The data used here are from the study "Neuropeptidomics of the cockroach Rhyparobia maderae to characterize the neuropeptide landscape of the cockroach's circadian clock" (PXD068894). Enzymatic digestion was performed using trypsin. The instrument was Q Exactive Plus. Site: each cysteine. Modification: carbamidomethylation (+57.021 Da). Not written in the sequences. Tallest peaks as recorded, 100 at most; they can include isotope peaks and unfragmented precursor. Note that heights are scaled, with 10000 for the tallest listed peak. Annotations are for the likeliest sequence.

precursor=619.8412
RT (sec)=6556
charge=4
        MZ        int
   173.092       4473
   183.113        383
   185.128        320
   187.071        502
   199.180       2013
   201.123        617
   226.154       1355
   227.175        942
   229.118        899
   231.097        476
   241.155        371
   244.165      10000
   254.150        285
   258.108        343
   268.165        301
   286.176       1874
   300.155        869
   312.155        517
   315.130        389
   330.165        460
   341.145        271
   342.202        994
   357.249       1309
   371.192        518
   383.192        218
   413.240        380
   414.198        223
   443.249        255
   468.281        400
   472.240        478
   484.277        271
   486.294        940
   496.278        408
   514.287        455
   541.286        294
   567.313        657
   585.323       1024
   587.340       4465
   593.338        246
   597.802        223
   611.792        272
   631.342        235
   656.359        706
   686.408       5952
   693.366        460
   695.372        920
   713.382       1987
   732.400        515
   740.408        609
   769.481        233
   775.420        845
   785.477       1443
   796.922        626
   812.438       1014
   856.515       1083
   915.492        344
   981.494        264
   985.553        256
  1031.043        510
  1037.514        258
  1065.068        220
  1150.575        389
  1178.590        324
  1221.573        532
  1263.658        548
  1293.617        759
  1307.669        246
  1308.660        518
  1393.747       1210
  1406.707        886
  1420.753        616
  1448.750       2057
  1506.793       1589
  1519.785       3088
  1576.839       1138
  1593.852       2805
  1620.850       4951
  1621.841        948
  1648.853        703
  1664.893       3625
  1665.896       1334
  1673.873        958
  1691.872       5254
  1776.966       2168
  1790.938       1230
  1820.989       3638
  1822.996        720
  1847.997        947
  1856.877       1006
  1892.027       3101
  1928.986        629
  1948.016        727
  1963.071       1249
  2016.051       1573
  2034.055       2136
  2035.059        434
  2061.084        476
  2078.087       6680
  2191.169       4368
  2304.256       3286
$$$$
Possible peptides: no reliable match
Precursor neutral mass: 2475.336 Da